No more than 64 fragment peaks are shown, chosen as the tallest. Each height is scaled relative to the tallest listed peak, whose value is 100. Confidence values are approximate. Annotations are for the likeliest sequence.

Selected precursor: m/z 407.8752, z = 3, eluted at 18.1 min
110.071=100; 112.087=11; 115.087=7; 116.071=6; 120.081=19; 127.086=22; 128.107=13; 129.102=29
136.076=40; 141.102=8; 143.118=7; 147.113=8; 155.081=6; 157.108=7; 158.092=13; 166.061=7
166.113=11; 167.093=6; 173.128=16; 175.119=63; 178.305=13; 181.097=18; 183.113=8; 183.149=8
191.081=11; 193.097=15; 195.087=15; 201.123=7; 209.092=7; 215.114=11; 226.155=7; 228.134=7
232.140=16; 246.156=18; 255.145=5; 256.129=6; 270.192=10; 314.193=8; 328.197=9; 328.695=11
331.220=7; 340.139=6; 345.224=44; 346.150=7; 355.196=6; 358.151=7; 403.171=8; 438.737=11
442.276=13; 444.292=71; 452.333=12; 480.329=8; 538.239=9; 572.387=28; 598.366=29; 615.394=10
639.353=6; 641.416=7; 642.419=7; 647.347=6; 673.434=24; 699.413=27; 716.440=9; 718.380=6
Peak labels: 175.12 y1 | 331.22 y2 | 166.11 y2++ | 328.70 y5++ | 438.74 y7++ | 209.09 b2 | 346.15 b3 | 403.17 b4 | 157.11 y1-H2O | 158.09 y1-NH3 | 314.19 y2-NH3 | 215.11 y3-NH3++ | 639.35 y5-NH3 | 191.08 b2-H2O | 181.10 a2 | 358.15 int. HGY | 110.07 imm H | 112.09 imm R-NH3 | 136.08 imm Y
Peptide candidates: {"[-17.0265]-QPHGYPLDRR": "almost certain, 98%"}
Elemental formula: C54H80N18O15 | Calculated mass: 1220.6051 Da | Mass error: -1.0 ppm | Backbone bonds with an ion: 6 of 9

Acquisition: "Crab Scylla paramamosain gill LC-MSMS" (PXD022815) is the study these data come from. The sample was taken from Scylla paramamosain. Digestion enzyme: trypsin. The mass spectrometer used was Orbitrap Fusion Lumos, with HCD as the fragmentation method.